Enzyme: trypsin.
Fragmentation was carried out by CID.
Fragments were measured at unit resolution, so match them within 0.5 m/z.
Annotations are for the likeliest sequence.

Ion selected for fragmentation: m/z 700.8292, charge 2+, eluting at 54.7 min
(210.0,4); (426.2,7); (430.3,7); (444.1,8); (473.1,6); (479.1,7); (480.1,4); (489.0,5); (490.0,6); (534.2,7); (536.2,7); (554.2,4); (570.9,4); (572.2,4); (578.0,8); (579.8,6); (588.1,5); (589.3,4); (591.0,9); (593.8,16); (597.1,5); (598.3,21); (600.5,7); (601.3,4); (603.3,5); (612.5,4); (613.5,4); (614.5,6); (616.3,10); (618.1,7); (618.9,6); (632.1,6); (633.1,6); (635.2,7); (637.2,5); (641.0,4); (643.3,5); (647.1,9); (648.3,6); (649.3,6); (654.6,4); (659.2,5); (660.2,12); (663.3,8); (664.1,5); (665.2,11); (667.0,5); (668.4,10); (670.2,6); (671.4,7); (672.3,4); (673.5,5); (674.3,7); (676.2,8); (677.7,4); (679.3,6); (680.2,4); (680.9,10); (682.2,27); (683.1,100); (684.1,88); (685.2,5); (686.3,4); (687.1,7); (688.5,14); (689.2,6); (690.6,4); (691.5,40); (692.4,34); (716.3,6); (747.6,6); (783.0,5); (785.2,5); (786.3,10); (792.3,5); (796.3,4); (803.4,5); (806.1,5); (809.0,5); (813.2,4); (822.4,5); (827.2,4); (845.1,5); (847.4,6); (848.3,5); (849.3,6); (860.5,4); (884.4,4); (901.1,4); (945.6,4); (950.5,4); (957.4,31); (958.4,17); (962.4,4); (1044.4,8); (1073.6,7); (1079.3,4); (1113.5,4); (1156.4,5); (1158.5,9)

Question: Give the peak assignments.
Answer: 598.3 y4 | 957.4 y7 +PYV | 1044.4 y8 +S | 1158.5 y9 +N | 444.1 b4 | 803.4 b7 +PYV | 679.3 y5-H2O | 426.2 b4-H2O | 786.3 b7-NH3 | 691.5 prec-H2O++ | 958.4 y7 M+1

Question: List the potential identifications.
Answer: IENSPYVFEM[Oxidation]R, very high, 99%

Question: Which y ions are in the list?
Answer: y4, y7, y8 and y9.

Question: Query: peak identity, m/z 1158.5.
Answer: m/z 1158.5, ion y9, the last 9 residues (NSPYVFEMR), charge 1+.